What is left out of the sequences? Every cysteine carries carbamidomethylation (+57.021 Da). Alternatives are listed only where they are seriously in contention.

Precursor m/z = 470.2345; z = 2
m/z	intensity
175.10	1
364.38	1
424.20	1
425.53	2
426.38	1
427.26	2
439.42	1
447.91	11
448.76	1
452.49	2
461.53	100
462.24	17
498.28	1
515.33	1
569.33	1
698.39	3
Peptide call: QLEAAHDR
Assignment confidence: 0.99
Modifications: none | Molecular formula: C38H62N14O14 | Calculated monoisotopic mass: 938.4570 Da | Mass error: -2.7 ppm | Matched intensity: 71% | Backbone bonds with an ion: 2 of 7 | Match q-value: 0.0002 | Source protein: UPF0603 protein Rv2345 (Rv2345, P9WFJ5) | Precursor neutral mass: 938.454 Da
Explained peaks: 427.26 y3; 461.53 prec-H2O++; 698.39 y6

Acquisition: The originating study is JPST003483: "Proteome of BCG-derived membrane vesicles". The specimen is from Mycobacterium tuberculosis variant bovis BCG. Vesicle proteins (10 µg) separated by 12% SDS-PAGE, Coomassie stained, 4 gel pieces per lane excised, reduced, alkylated, trypsin in-gel digested; nanoLC-MS/MS on Orbitrap Velos Pro with Advance UHPLC. Digest: trypsin. Data were collected on LTQ Orbitrap Velos Pro. Fragment m/z values are accurate only to about 0.5.